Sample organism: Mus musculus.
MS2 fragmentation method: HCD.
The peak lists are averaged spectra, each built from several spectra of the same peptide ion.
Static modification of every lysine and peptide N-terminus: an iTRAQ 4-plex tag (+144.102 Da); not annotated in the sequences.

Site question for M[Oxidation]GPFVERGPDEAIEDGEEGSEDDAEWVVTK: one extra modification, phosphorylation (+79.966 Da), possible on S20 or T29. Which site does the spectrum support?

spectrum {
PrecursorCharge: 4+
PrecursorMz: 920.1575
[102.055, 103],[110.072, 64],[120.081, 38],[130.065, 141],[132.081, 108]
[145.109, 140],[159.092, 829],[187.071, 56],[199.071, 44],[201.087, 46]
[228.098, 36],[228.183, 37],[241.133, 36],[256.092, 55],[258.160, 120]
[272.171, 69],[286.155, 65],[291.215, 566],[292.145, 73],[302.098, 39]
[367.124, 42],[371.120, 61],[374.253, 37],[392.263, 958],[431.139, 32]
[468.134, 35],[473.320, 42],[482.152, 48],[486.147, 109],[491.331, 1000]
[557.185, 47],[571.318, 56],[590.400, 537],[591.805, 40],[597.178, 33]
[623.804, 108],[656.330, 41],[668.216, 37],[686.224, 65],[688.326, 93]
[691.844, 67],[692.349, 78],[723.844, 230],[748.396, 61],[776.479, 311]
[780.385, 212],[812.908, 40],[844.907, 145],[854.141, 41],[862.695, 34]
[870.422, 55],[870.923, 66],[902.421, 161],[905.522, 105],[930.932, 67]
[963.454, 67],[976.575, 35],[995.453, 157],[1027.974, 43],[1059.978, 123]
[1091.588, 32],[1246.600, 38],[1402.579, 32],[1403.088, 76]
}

S20 is the site: M[Oxidation]GPFVERGPDEAIEDGEEGS[Phospho]EDDAEWVVTK. The ions y2 at 392.263, y3 at 491.331 and y4 at 590.400 fit S20 and not T29.

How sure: 0.99
Identified fragments: y3 (491.33) | y2 (392.26) | W immonium (159.09) | y1 (291.22) | y4 (590.40) | y5 (776.48) | b12²⁺ (723.84) | b13²⁺ (780.39) | b15²⁺ (902.42) | b17²⁺ (995.45) | b14²⁺ (844.91) | tag ion (145.11) | b18²⁺ (1059.98) | internal ER-CO (258.16) | b10²⁺ (623.80) | y6 (905.52) | E immonium (102.06) | b11²⁺ (688.33) | b5 (692.35) | b25-H3PO4²⁺ 13C (1403.09) | b1 (292.15) | b16²⁺ (930.93) | internal ER (286.16) | internal GE (187.07) | internal EA (201.09) | y3-H2O (473.32) | internal EDG (302.10) | F immonium (120.08) | b10 (1246.60) | y2-H2O (374.25) | b25-H3PO4²⁺ (1402.58) | internal EDGE (431.14) | y8 (1091.59)